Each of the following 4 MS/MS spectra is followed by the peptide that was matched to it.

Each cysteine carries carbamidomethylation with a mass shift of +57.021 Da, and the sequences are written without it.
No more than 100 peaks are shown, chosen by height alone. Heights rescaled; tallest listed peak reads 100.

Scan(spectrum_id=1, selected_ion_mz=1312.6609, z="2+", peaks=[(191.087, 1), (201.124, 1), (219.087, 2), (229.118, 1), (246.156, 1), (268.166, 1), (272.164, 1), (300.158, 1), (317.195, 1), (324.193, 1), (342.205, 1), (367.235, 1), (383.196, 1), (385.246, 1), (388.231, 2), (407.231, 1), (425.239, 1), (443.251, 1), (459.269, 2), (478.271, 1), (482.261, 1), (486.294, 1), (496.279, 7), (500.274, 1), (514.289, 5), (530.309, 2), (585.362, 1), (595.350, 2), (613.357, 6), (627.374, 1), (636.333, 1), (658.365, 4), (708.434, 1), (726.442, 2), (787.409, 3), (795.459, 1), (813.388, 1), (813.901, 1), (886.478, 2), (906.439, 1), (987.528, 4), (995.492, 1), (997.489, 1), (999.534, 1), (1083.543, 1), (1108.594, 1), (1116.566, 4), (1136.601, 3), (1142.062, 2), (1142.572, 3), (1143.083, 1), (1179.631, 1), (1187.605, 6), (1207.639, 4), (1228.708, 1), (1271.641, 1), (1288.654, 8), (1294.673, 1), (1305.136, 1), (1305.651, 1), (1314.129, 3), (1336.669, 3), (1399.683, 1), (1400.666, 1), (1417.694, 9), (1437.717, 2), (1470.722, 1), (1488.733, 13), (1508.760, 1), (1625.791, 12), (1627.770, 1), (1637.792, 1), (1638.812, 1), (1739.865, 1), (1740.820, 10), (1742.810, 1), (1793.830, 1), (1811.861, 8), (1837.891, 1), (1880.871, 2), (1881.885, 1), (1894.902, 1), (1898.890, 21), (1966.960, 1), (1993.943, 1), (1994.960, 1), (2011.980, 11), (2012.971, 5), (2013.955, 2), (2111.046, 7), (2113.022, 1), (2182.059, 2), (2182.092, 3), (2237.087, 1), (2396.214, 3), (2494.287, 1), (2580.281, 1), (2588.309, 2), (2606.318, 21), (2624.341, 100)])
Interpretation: EVLTAVLSADHAETAETVEQAAAAAR
ID confidence: 99%
Next best: -
Formula: C110H182N32O42
Mass error: -0.6 ppm
Neutral mass: 2623.307 Da
Labelled peaks:
201.12: a2
229.12: b2
246.16: y2
317.20: y3
324.19: b3-H2O
342.21: b3
385.25: int VLTA
388.23: y4
425.24: b4-H2O
443.25: b4
459.27: y5
486.29: a5
496.28: b5-H2O
514.29: b5
530.31: y6
585.36: a6
595.35: b6-H2O
613.36: b6
658.37: y7
708.43: b7-H2O
726.44: b7
787.41: y8
795.46: b8-H2O
886.48: y9
906.44: y18(2+)
987.53: y10
997.49: y20-H2O(2+)
999.53: b10
1083.54: b21(2+)
1116.57: y11
1136.60: b11
1142.06: y23(2+)
1142.57: y23(2+) 13C
1143.08: y23(2+) 13C2
1187.61: y12
1207.64: b12
1271.64: y13-NH3
1288.65: y13
1336.67: b13
1399.68: y14-H2O
1400.67: y14-NH3
1417.69: y14
1437.72: b14
1470.72: y15-H2O
1488.73: y15
1508.76: b15
1625.79: y16
1637.79: b16
1740.82: y17
1793.83: y18-H2O
1811.86: y18
1880.87: y19-H2O
1881.89: y19-H2O 13C
1898.89: y19
1966.96: b19
1993.94: y20-H2O
1994.96: y20-H2O 13C
2011.98: y20
2012.97: y20 13C
2111.05: y21
2182.06: y22
2237.09: b22
2396.21: y24

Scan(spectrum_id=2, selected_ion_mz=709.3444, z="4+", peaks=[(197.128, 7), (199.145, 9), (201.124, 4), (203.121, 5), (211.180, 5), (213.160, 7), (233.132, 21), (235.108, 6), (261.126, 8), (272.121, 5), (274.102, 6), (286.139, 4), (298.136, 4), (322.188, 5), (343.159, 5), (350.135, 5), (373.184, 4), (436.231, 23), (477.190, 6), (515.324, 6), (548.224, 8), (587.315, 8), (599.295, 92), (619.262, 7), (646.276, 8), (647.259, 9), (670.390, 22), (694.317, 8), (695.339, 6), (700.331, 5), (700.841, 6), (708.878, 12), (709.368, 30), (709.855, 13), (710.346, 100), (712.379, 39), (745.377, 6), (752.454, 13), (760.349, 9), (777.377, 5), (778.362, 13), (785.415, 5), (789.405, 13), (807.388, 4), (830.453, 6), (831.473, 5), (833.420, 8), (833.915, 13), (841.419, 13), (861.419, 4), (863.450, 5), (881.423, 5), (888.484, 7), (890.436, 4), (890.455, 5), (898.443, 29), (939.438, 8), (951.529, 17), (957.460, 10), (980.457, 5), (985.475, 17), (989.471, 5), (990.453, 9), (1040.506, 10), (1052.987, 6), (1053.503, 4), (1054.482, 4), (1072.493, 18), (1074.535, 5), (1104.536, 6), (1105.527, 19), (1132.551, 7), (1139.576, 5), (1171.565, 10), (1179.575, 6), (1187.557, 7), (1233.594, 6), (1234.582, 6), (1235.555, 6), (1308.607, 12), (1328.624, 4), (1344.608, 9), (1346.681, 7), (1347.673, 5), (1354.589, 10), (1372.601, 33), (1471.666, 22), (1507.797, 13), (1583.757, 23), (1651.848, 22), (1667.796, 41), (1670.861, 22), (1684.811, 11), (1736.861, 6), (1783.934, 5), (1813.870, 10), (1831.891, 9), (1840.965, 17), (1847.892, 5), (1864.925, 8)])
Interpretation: QPMHSTLPDGTSHVITFSGEIYNFR
ID confidence: 90%
Next best: -
Formula: C126H188N34O39S
Mass error: -0.3 ppm
Neutral mass: 2833.348 Da
Labelled peaks:
213.16: int VI
235.11: int FS
274.10: int DGT
322.19: y2
436.23: y3
477.19: b4-NH3
599.30: y4
712.38: y5
777.38: b7-H2O
778.36: b7-NH3
841.42: y6
881.42: y7-NH3
898.44: y7
985.48: y8
1052.99: b20-H2O(2+)
1132.55: y9
1233.59: y10
1346.68: y11
1347.67: y11 13C
1372.60: b13-NH3
1471.67: b14-NH3
1583.76: b15-H2O
1684.81: b16-H2O
1831.89: b17-H2O

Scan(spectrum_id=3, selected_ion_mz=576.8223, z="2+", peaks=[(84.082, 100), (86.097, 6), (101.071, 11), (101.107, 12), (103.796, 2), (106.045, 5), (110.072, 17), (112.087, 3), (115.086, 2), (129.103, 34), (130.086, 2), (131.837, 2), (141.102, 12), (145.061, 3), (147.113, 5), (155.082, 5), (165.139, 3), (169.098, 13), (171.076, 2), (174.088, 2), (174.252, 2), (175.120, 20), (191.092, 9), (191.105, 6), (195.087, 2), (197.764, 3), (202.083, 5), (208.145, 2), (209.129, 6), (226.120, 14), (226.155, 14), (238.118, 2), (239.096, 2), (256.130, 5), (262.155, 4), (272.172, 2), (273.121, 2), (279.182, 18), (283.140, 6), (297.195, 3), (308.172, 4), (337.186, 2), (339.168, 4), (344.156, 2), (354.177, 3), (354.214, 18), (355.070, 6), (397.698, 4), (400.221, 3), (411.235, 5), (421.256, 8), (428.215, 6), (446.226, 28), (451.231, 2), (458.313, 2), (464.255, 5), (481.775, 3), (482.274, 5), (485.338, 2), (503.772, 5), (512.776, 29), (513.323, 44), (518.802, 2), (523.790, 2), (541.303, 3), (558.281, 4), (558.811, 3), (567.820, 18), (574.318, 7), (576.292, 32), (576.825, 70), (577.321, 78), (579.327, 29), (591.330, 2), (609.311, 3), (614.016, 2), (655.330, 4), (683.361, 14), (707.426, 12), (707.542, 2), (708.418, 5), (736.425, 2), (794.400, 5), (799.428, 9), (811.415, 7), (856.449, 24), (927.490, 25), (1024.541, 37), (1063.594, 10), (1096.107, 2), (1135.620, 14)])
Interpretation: KPAGPQKPGTTA
ID confidence: 99%
Next best: -
Formula: C50H85N15O16
Mass error: +0.2 ppm
Neutral mass: 1151.630 Da
Labelled peaks:
84.08: imm. K-NH3
101.07: imm. Q
101.11: a1
141.10: int PA-CO
155.08: int GP
169.10: int PA
191.11: y2
208.15: b2-H2O
209.13: b2-NH3
226.12: int PQ
226.16: b2
238.12: int PGT-H2O
256.13: int PGT
279.18: b3-H2O
283.14: int GPQ
297.20: b3
337.19: b4-NH3
354.18: int AGPQ
354.21: b4
400.22: y8(2+)
411.24: int GPQK
428.22: y5-H2O
446.23: y5
451.23: int PAGPQ
464.26: y10(2+)
481.78: b10(2+)
503.77: y11-H2O(2+)
512.78: y11(2+)
523.79: b11-NH3(2+)
567.82: precursor-H2O(2+)
574.32: y6
576.83: precursor(2+)
579.33: b6
707.43: b7
799.43: y8
856.45: y9
927.49: y10
1024.54: y11
1063.59: b11

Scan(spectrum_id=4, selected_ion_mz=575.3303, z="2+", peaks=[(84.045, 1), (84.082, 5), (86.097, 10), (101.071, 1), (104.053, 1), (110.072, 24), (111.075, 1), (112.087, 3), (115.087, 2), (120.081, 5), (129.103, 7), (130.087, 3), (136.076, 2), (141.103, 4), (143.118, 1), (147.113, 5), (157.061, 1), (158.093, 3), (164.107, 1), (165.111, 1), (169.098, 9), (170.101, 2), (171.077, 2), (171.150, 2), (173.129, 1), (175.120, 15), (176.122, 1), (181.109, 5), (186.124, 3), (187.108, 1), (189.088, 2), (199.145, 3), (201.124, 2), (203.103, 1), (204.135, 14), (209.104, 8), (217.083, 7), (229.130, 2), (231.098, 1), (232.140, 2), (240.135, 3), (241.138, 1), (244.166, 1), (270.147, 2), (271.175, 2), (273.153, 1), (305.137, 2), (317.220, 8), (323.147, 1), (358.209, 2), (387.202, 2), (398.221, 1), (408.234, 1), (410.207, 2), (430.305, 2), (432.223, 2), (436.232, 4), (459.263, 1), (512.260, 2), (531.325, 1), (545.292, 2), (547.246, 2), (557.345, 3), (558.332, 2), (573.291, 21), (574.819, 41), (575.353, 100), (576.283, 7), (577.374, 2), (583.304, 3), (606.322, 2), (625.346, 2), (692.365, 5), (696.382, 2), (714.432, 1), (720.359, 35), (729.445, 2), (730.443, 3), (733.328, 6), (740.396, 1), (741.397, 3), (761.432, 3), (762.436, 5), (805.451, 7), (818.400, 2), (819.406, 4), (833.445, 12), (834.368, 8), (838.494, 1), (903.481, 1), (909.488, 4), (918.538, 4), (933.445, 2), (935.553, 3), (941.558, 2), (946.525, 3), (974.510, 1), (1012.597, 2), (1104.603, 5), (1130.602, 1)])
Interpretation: HANLHFIIGK
ID confidence: 99%
Next best: -
Formula: C54H84N16O12
Mass error: +0.5 ppm
Neutral mass: 1148.646 Da
Labelled peaks:
84.08: imm. K-NH3
86.10: imm. L/I
110.07: imm. H
111.08: imm. H 13C
120.08: imm. F
129.10: y1-H2O
130.09: y1-NH3
147.11: y1
181.11: a2
186.12: y2-H2O
187.11: y2-NH3
204.14: y2
209.10: b2
305.14: b3-H2O
317.22: y3
323.15: b3
398.22: int LHF
408.23: a4
430.31: y4
436.23: b4
512.26: int NLHF
545.29: a5
573.29: b5
577.37: y5
692.37: a6
714.43: y6
720.36: b6
805.45: a7
833.45: b7
918.54: a8
941.56: y8
946.53: b8
1012.60: y9

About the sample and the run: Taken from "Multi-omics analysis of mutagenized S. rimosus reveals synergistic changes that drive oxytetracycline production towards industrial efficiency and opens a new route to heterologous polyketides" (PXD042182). Organism of origin: Streptomyces rimosus subsp. rimosus. Enzyme: trypsin. Instrument used: Q Exactive HF. These are deconvoluted peaks, so an ion of higher charge, the precursor included, can appear at its 1+ m/z.